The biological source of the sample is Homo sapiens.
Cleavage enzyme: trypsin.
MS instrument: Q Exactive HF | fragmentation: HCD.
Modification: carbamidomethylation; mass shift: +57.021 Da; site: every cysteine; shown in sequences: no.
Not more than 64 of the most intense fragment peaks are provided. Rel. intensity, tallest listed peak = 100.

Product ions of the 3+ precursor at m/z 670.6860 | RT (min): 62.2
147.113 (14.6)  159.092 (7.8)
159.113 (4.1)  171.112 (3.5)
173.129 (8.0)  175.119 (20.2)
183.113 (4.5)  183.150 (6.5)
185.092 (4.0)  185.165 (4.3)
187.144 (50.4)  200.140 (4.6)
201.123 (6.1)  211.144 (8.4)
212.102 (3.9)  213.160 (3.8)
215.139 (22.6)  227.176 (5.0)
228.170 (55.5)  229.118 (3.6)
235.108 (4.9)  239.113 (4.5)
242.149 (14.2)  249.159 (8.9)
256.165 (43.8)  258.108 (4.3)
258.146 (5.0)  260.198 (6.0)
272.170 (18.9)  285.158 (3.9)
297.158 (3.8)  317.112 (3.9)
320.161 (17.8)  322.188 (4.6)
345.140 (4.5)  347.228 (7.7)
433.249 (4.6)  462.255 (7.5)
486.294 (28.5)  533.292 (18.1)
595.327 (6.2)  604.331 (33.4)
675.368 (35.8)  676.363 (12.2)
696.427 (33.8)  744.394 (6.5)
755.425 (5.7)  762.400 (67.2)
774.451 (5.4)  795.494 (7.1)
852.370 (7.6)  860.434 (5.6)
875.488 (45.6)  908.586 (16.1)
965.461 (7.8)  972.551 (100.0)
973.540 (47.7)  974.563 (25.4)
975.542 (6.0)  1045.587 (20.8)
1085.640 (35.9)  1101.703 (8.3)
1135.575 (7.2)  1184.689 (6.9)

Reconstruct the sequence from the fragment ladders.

The neutral mass is 2009.036 Da for the 3+ precursor at m/z 670.6860.

Start at 19.018 (water plus a proton) and follow the y series from the C-terminus:
y1 147.113: +128.095 = K
y2 260.198: +113.085 = L/I
y3 347.228: +87.030 = S
y4 462.255: +115.027 = D
y5 533.292: +71.037 = A
y6 604.331: +71.039 = A
y7 675.368: +71.037 = A
y8 762.400: +87.032 = S
y9 875.488: +113.088 = L/I
y10 974.563: +99.075 = V
y11 1045.587: +71.024 = A
Delta (MH+ - last y): 964.46 = an unassigned stretch

The b-ion series, read from the N-terminus, with a start of 1.007 (one proton):
b2 215.139: +214.132 = possibly L/I + T (order not shown)
b 852.370: +637.231 = an unassigned stretch
b 965.461: +113.091 = L/I
b 1135.575: +170.114 = possibly A + V, or G + L/I (order not shown)

Putting the steps together: [214.132][637.231]LAVLSAAADSLK. This is not a full sequence. Read L as L or I.

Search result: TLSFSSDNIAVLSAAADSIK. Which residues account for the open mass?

Gap 214.132 -> TL (214.132)
Gap 637.231 -> SFSSDN (637.234)
Whole peptide: calculated 2009.032 Da, measured 2009.036.

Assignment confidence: 99%
Fragment ions:
  147.113 y1+
  260.198 y2+
  347.228 y3+
  462.255 y4+
  533.292 y5+
  604.331 y6+
  675.368 y7+
  762.400 y8+
  875.488 y9+
  974.563 y10+
  1045.587 y11+
  215.139 b2+
  852.370 b8+
  965.461 b9+
  1135.575 b11+
  258.146 y5-H2O++
  744.394 y8-H2O+
  187.144 a2+
  258.108 AAD internal
  317.112 SDN internal
  345.140 AADS internal